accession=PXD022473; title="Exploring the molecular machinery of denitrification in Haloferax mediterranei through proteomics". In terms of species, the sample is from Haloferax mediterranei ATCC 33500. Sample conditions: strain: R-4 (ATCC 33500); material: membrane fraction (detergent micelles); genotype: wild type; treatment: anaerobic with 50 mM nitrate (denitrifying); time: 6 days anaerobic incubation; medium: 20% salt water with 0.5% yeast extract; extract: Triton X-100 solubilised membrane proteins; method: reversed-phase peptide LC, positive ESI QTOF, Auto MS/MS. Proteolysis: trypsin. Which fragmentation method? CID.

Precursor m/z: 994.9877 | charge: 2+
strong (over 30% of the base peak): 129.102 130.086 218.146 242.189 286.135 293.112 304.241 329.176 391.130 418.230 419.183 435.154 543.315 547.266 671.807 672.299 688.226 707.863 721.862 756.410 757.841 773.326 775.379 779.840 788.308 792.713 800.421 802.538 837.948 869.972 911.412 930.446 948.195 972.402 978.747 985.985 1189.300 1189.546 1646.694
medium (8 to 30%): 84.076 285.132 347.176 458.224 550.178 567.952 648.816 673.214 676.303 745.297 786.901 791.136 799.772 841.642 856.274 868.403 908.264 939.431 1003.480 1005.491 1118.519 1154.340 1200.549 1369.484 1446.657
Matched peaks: 418.230 = y4+, 129.102 = y1-H2O+, 218.146 = y2+, 985.985 = parent-H2O++, 547.266 = y5+, 242.189 = b2+, 800.421 = b7+, 329.176 = y3-H2O+, 130.086 = y1-NH3+, 543.315 = b5+, 775.379 = y7+, 1189.546 = y11+, 721.862 = b13++, 779.840 = y14-NH3++, 1003.480 = y9+, 648.816 = b12-NH3++, 1446.657 = y13+, 676.303 = y6+, 1118.519 = y10+
Leading candidate: IKTAEQEADDIVEEAEAK
How sure: 99%
Modifications: none
Calculated monoisotopic mass: 1987.9586 Da
Precursor error: +1.1 ppm
Explained intensity: 39%
Backbone bonds with an ion: 10 of 17
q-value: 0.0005
Protein's organism: Haloferax mediterranei
Neutral mass: 1987.961 Da
Order taken from the database: I1-K2, T3-E5, Q6-E7, D10-I11, A15-E16, A17-K18